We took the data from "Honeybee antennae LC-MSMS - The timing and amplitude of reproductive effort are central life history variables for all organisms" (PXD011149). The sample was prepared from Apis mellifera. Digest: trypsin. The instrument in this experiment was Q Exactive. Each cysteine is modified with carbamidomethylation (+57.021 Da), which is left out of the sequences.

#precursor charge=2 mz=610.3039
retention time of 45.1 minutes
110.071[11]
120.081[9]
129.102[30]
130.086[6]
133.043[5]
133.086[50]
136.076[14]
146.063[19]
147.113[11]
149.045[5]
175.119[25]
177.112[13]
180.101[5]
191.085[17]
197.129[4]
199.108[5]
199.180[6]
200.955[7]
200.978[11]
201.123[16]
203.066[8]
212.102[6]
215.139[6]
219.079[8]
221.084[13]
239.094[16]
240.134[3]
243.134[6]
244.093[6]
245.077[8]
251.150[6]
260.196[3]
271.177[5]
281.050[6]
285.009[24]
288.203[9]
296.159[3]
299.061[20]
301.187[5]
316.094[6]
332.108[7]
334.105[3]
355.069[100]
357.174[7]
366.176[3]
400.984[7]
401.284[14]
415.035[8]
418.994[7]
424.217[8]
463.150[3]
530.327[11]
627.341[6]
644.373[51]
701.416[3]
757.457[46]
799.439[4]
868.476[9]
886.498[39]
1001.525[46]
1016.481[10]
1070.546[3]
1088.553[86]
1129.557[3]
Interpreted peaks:
y1+: 175.119
y2+: 288.203
y3+: 401.284
y4+: 530.327
y5+: 644.373
y6+: 757.457
y7+: 886.498
y8+: 1001.525
y9+: 1088.553
b2+: 219.079
b3+: 334.105
b4+: 463.150
y2-NH3+: 271.177
y5-NH3+: 627.341
y9-H2O+: 1070.546
b3-H2O+: 316.094
a2+: 191.085
internal SD: 203.066
internal EL-CO: 215.139
internal EL: 243.134
internal NE: 244.093
internal DE: 245.077
internal SDE: 332.108
internal ELN: 357.174
First choice: MSDELNEIIR (prob. 0.99)
Modifications: none | Molecular formula: C50H86N14O19S | Calculated monoisotopic mass: 1218.5914 Da | Precursor mass error: +1.5 ppm | Matched intensity: 46% | Backbone bonds with an ion: 9 of 9 | Protein: Vinculin (LOC552082, A0A7M7MVH9) | Residues: 236-245